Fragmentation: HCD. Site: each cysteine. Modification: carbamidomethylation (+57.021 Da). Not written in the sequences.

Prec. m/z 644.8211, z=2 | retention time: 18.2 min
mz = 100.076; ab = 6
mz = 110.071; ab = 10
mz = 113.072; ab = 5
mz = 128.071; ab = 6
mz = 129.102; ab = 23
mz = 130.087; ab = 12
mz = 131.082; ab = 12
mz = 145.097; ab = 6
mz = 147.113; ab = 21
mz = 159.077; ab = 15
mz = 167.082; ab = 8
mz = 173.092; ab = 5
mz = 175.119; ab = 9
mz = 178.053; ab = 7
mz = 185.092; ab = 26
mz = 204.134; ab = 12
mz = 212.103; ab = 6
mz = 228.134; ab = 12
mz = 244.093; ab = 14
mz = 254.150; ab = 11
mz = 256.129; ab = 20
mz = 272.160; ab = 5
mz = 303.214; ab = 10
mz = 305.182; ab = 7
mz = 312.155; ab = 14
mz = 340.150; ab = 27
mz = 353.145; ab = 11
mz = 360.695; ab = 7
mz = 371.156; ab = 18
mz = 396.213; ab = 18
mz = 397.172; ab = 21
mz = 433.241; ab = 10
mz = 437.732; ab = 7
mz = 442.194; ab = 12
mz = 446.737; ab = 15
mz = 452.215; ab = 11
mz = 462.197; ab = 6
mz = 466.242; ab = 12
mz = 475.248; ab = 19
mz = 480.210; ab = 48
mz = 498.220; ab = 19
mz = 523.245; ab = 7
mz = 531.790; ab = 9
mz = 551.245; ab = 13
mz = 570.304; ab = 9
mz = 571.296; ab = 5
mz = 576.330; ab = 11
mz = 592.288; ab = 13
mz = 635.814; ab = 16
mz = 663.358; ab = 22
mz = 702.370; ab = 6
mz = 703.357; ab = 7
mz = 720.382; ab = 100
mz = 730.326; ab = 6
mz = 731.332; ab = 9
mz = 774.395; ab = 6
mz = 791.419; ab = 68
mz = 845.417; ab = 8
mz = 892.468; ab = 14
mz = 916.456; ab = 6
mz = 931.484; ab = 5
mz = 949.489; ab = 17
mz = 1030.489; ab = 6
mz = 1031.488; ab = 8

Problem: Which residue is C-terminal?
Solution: It is lysine (K).

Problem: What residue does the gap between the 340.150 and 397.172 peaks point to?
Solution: Delta = 57.022; match: glycine (G) (residue mass 57.021).

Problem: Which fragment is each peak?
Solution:
720.382	y6
791.419	y7
480.210	b5-18
340.150	b3
129.102	y1-18
663.358	y5
397.172	b4
147.113	y1
475.248	y9^2+
498.220	b5
396.213	y7^2+
949.489	y9
635.814	precursor-18^2+
446.737	y8^2+
159.077	internal GT
892.468	y8
312.155	a3
551.245	b6-18
130.087	y1-17
131.082	internal GT-28
466.242	y9-18^2+
576.330	y4
254.150	internal LGT-18
303.214	y2
531.790	y10^2+
360.695	y6^2+
437.732	y8-18^2+
703.357	y6-17
145.097	internal TA-28
774.395	y7-17
702.370	y6-18
272.160	internal LGT
173.092	internal TA
931.484	y9-18

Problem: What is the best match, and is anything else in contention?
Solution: [-17.0265]-QDLGTAGSCLRK
Posterior probability: 99%

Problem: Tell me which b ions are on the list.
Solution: b3, b4 and b5.